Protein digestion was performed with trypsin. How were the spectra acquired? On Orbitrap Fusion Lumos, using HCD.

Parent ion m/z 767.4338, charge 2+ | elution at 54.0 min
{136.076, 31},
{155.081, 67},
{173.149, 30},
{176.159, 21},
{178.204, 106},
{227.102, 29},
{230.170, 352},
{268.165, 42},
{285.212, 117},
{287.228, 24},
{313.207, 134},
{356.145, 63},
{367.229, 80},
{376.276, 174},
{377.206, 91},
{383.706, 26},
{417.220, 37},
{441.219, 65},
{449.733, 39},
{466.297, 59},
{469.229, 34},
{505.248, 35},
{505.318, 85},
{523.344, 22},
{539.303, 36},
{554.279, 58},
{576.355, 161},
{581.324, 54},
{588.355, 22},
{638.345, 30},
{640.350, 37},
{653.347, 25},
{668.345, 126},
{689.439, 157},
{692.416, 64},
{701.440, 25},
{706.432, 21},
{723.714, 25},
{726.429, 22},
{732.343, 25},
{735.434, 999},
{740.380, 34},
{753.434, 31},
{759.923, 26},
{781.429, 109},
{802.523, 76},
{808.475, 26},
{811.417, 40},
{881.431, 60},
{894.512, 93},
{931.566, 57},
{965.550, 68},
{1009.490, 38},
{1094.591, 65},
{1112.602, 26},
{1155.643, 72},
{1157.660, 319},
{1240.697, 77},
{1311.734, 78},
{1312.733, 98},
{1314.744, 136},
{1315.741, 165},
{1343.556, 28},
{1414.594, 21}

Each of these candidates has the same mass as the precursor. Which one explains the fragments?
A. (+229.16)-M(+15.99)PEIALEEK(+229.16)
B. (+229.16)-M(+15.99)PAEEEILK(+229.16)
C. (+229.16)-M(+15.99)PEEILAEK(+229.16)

(+229.16)-M(+15.99)PEEILAEK(+229.16), choice C.

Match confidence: 99%
Annotation: 230.17 = cleaved tag | 356.15 = internal PEE | 376.28 = y1 | 377.21 = b1 | 469.23 = internal PEEI | 505.32 = y2 | 539.30 = b3-CH4SO | 576.36 = y3 | 653.35 = internal PEEILA | 668.35 = b4-CH4SO | 689.44 = y4 | 732.34 = b4 | 735.43 = precursor-CH4SO 2+ | 781.43 = b5-CH4SO | 802.52 = y5 | 894.51 = b6-CH4SO | 931.57 = y6 | 965.55 = b7-CH4SO | 1094.59 = b8-CH4SO | 1157.66 = y8